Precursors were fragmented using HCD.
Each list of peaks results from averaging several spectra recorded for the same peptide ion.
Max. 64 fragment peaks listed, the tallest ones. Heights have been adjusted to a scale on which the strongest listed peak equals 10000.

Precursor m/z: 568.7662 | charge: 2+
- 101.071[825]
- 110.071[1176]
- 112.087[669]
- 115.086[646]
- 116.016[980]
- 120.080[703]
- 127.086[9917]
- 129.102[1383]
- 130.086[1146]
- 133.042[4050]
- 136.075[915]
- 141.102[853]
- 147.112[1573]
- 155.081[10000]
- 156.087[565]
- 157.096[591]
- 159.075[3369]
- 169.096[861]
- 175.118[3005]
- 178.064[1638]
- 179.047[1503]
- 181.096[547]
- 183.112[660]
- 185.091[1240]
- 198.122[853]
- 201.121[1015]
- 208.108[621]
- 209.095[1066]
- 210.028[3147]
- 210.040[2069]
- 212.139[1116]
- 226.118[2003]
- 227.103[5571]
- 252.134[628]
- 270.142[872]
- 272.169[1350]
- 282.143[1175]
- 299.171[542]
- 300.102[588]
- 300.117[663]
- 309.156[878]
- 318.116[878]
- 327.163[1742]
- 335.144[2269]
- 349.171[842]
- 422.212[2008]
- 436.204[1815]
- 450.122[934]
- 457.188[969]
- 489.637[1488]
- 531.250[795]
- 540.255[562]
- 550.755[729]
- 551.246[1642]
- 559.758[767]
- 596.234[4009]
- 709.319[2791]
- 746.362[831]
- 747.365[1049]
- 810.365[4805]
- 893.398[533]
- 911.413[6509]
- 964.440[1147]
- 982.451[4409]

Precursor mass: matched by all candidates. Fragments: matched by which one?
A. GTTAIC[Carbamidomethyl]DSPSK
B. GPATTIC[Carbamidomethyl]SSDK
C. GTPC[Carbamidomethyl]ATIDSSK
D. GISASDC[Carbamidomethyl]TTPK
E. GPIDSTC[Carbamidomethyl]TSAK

B, GPATTIC[Carbamidomethyl]SSDK.

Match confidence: confident
Assignments: a2 = 127.086, y1-H2O = 129.102, y1-NH3 = 130.086, imm(C(cam)) = 133.042, int PA-CO = 141.102, y1 = 147.112, b2 = 155.081, int PA = 169.096, a3 = 198.122, b3-H2O = 208.108, b3 = 226.118, int PAT-H2O = 252.134, int PAT = 270.142, a4 = 299.171, b4-H2O = 309.156, b4 = 327.163, y3 = 349.171, y4 = 436.204, int C[Carbamidomethyl]SSD = 450.122, y10-H2O^2 = 531.250, y10^2 = 540.255, precursor-H2O^2 = 559.758, y5 = 596.234, y6 = 709.319, y7 = 810.365, y8-H2O = 893.398, y8 = 911.413, y9-H2O = 964.440, y9 = 982.451